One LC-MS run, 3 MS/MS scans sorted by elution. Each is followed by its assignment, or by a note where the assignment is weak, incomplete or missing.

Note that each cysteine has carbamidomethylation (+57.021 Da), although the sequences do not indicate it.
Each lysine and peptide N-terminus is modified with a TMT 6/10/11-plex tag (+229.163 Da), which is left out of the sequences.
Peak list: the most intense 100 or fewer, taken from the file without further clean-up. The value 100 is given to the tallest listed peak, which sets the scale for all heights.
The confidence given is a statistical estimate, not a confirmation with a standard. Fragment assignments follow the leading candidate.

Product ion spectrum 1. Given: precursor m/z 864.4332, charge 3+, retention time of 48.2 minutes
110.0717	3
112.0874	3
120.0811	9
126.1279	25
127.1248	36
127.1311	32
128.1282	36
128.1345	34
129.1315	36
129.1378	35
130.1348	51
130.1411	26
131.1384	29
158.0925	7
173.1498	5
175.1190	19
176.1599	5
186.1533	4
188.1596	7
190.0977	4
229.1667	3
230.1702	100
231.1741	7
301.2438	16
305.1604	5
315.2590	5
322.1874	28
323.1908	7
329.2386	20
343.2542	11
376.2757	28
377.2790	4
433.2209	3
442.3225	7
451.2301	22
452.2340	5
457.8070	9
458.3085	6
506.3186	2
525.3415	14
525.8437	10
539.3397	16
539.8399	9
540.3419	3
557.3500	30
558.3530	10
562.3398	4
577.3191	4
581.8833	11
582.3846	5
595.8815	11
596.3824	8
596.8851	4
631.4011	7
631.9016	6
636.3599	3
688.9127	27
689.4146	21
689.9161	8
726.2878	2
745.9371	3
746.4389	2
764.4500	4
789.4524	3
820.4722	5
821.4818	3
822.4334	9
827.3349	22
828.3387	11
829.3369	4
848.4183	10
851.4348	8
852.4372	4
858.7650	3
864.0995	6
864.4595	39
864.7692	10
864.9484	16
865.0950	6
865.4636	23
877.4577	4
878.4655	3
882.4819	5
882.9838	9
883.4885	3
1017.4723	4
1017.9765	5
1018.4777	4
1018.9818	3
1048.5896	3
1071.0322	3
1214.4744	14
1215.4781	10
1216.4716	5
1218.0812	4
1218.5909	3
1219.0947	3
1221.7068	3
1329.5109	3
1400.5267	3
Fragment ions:
175.1190  y_1
322.1874  y_2
451.2301  y_3
726.2878  y_5
827.3349  y_6
1214.4744  y_11
1329.5109  y_12
1400.5267  y_13
1017.4723  y_16++
329.2386  b_1
442.3225  b_2
557.3500  b_3
457.8070  b_4++
539.3397  b_5++
595.8815  b_6++
631.4011  b_7++
688.9127  b_8++
745.9371  b_10++
789.4524  b_11++
882.4819  b_13++
158.0925  y_1-NH3
305.1604  y_2-NH3
433.2209  y_3-H2O
301.2438  a_1
864.0995  p+++
636.3599  int(DKY)
112.0874  Imm-R-NH3
120.0811  Imm-F
230.1702  tag ion
126.1279  tag reporter
127.1248  tag reporter
127.1311  tag reporter
128.1282  tag reporter
128.1345  tag reporter
129.1315  tag reporter
129.1378  tag reporter
130.1348  tag reporter
130.1411  tag reporter
131.1384  tag reporter
231.1741  tag ion isotope
323.1908  y_2 isotope
452.2340  y_3 isotope
458.3085  b_4++ isotope
539.8399  b_5++ isotope
540.3419  b_5++ 2nd isotope
558.3530  b_3 isotope
596.3824  b_6++ isotope
596.8851  b_6++ 2nd isotope
631.9016  b_7++ isotope
689.4146  b_8++ isotope
689.9161  b_8++ 2nd isotope
746.4389  b_10++ isotope
828.3387  y_6 isotope
829.3369  y_6 2nd isotope
882.9838  b_13++ isotope
883.4885  b_13++ 2nd isotope
1017.9765  y_16++ isotope
1018.4777  y_16++ 2nd isotope
1018.9818  y_16++ 3rd isotope
1215.4781  y_11 isotope
1216.4716  y_11 2nd isotope
Leading candidate: VIDKYLADGGSADTCDEFR picked at isotope +1 (99%)
Mods: only the fixed ones | Calculated monoisotopic mass: 2589.2787 Da | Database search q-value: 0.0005

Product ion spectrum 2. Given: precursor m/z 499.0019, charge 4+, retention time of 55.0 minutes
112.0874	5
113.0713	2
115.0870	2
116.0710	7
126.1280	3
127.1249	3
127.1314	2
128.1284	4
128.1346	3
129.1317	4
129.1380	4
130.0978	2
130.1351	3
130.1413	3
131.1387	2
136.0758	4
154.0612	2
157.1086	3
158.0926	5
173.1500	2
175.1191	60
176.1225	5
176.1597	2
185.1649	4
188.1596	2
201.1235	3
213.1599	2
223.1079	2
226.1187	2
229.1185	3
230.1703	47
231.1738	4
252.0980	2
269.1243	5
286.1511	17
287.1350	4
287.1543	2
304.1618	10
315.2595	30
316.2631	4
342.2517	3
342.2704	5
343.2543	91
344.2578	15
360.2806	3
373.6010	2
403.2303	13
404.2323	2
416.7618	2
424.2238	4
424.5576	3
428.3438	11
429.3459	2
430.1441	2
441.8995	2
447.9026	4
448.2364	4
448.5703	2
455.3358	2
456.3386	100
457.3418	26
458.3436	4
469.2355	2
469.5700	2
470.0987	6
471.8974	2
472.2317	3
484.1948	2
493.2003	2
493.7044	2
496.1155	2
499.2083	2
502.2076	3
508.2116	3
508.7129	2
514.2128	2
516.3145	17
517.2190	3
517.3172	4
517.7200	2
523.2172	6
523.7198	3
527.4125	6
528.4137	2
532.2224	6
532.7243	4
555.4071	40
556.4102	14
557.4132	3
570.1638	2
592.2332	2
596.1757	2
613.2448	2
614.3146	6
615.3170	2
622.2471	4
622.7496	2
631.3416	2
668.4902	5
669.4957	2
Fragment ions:
175.1191  y_1
304.1618  y_2
403.2303  y_3
516.3145  y_4
532.2224  y_9++
343.2543  b_1
456.3386  b_2
555.4071  b_3
668.4902  b_4
157.1086  y_1-H2O
158.0926  y_1-NH3
286.1511  y_2-H2O
287.1350  y_2-NH3
523.2172  y_9-H2O++
315.2595  a_1
428.3438  a_2
527.4125  a_3
185.1649  int(IV-CO)
201.1235  int(VE-CO)
213.1599  int(IV)
229.1185  int(VE)
112.0874  Imm-R-NH3
136.0758  Imm-Y
230.1703  tag ion
126.1280  tag reporter
127.1249  tag reporter
127.1314  tag reporter
128.1284  tag reporter
128.1346  tag reporter
129.1317  tag reporter
129.1380  tag reporter
130.1351  tag reporter
130.1413  tag reporter
131.1387  tag reporter
176.1225  y_1 isotope
231.1738  tag ion isotope
287.1543  y_2-H2O isotope
316.2631  a_1 isotope
344.2578  b_1 isotope
404.2323  y_3 isotope
429.3459  a_2 isotope
457.3418  b_2 isotope
458.3436  b_2 2nd isotope
517.3172  y_4 isotope
523.7198  y_9-H2O++ isotope
528.4137  a_3 isotope
532.7243  y_9++ isotope
556.4102  b_3 isotope
557.4132  b_3 2nd isotope
669.4957  b_4 isotope
Leading candidate: IIVIM(ox)DSYGSDLVER plus a calcium ion in place of two protons (+37.947 Da), site not determined (90%)

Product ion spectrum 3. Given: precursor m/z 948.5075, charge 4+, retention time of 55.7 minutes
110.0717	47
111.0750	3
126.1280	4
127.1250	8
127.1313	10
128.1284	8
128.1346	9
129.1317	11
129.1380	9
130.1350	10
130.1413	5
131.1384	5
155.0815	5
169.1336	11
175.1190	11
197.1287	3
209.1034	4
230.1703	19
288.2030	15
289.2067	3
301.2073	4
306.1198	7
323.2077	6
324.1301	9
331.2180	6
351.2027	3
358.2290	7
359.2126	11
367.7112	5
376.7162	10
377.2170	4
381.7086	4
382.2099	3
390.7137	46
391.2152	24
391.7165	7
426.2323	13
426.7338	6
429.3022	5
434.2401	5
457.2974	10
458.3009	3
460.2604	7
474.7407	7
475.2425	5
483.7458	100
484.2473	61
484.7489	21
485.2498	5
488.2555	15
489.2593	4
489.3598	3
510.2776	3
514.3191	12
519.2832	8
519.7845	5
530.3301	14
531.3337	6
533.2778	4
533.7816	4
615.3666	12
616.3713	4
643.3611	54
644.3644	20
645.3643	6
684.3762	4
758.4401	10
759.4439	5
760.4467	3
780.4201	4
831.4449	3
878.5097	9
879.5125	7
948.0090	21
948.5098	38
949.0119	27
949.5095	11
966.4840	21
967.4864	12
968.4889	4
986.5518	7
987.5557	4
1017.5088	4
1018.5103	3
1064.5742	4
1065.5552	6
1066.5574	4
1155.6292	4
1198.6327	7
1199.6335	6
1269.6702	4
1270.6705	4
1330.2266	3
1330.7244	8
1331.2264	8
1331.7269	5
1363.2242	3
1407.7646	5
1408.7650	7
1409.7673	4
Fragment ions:
175.1190  y_1
288.2030  y_2
530.3301  y_4
758.4401  y_6
986.5518  y_8
1198.6327  y_10
1269.6702  y_11
301.2073  b_1
358.2290  b_2
457.2974  b_3
514.3191  b_4
643.3611  b_5
780.4201  b_6
390.7137  b_6++
426.2323  b_7++
966.4840  b_8
483.7458  b_8++
1065.5552  b_9
533.2778  b_9++
381.7086  b_6-H2O++
474.7407  b_8-H2O++
429.3022  a_3
615.3666  a_5
155.0815  int(PG)
169.1336  int(VP-CO)
197.1287  int(VP)
209.1034  int(HA)
306.1198  int(GEH-H2O)
324.1301  int(GEH)
351.2027  int(VPGP)
110.0717  Imm-H
230.1703  tag ion
126.1280  tag reporter
127.1250  tag reporter
127.1313  tag reporter
128.1284  tag reporter
128.1346  tag reporter
129.1317  tag reporter
129.1380  tag reporter
130.1350  tag reporter
130.1413  tag reporter
131.1384  tag reporter
111.0750  Imm-H isotope
289.2067  y_2 isotope
382.2099  b_6-H2O++ isotope
391.2152  b_6++ isotope
391.7165  b_6++ 2nd isotope
426.7338  b_7++ isotope
458.3009  b_3 isotope
475.2425  b_8-H2O++ isotope
484.2473  b_8++ isotope
484.7489  b_8++ 2nd isotope
485.2498  b_8++ 3rd isotope
531.3337  y_4 isotope
533.7816  b_9++ isotope
616.3713  a_5 isotope
644.3644  b_5 isotope
645.3643  b_5 2nd isotope
759.4439  y_6 isotope
760.4467  y_6 2nd isotope
967.4864  b_8 isotope
968.4889  b_8 2nd isotope
987.5557  y_8 isotope
1066.5574  b_9 isotope
1199.6335  y_10 isotope
1270.6705  y_11 isotope
Leading candidate: AGVGEHADVPGPVM(ox)VEEKLEAPDIDLDLELR picked at isotope +3 (70%); else AGVGEHADVP(ox)GPVMVEEKLEAPDIDLDLELR picked at isotope +3 (20%); else AGVGEHADVPGP(ox)VMVEEKLEAPDIDLDLELR picked at isotope +3 (10%)
Too few site-determining ions to place the modification firmly.

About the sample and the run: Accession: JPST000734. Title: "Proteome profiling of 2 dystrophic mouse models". Organism(s): Mus musculus. The sample: strain: C57BL/6 background; material: tibialis anterior muscle; health: mixed: healthy and Duchenne muscular dystrophy models; time: 16 weeks of age; multiplexed genotypes: wild type, mdx, mdx52 (3 mice each); fraction: IEF fraction 19. The digesting enzyme was trypsin. The measurements used Q Exactive as the mass spectrometer and HCD for fragmentation.